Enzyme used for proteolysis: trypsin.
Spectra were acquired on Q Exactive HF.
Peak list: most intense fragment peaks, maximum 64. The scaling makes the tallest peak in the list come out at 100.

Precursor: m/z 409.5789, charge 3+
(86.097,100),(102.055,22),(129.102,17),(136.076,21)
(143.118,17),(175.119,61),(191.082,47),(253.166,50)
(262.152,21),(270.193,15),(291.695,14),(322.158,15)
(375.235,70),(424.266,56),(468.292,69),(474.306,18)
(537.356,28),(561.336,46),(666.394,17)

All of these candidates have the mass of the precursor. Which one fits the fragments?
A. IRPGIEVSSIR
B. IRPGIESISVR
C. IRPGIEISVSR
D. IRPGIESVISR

Best fit: D

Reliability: confident, 99%
Fragment ions:
L/I immonium	86.097
E immonium	102.055
y1	175.119
b2-NH3	253.166
y2	262.152
b2	270.193
y3	375.235
b4	424.266
y4	474.306
b5	537.356
y5	561.336
b6	666.394